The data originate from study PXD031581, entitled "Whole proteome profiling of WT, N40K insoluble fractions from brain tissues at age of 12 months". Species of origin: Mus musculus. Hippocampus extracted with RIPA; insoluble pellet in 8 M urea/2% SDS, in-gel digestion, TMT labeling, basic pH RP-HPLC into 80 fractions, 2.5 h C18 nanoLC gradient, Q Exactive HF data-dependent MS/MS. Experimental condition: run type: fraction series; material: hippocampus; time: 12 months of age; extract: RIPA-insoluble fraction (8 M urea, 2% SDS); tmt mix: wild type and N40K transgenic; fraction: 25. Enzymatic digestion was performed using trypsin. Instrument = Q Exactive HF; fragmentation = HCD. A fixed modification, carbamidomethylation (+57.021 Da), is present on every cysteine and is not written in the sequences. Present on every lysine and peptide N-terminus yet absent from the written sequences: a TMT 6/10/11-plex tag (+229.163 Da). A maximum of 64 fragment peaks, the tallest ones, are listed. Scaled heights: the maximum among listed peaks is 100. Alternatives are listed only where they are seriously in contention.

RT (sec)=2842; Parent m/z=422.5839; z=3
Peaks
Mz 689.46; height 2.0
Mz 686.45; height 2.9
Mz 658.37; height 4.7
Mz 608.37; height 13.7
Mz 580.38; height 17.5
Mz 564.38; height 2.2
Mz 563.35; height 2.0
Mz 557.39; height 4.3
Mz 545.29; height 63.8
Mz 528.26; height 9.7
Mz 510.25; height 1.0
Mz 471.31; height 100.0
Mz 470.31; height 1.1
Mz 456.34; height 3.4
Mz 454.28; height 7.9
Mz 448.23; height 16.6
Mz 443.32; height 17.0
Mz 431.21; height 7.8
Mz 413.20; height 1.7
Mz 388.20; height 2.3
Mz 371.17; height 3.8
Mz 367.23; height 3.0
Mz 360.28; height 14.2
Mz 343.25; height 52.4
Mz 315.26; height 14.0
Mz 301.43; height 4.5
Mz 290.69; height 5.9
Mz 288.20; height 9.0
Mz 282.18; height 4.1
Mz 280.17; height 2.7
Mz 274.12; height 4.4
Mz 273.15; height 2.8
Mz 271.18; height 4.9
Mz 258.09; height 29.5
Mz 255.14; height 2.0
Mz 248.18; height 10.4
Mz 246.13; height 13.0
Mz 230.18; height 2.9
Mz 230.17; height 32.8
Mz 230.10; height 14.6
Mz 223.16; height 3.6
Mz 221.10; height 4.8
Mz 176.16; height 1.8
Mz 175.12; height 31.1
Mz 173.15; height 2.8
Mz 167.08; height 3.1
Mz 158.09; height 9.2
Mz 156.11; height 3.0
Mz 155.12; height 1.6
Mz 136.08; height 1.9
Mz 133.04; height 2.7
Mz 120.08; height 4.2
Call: LQHLPCLR [near certain, 99%]
Chemical formula: C53[13C]4H97N16[15N]O13S
Share of listed intensity explained: 82%
Bonds covered: 7 of 7
Protein match: Microtubule-associated protein 1S (Map1s, Q8C052)
Position in protein: 438-445
Measured neutral mass: 1264.730 Da
Order not shown by the fragments: none
Assignments:
m/z 175.12: y1
m/z 288.20: y2
m/z 448.23: y3
m/z 545.29: y4
m/z 273.15: y4^2
m/z 658.37: y5
m/z 343.25: b1
m/z 471.31: b2
m/z 608.37: b3
m/z 158.09: y1-17
m/z 271.18: y2-17
m/z 431.21: y3-17
m/z 528.26: y4-17
m/z 315.26: a1
m/z 443.32: a2
m/z 580.38: a3
m/z 230.10: int. PC-28
m/z 246.13: int. CL-28
m/z 258.09: int. PC
m/z 274.12: int. CL
m/z 371.17: int. LPC
m/z 133.04: C(cam) immonium
m/z 230.17: tag ion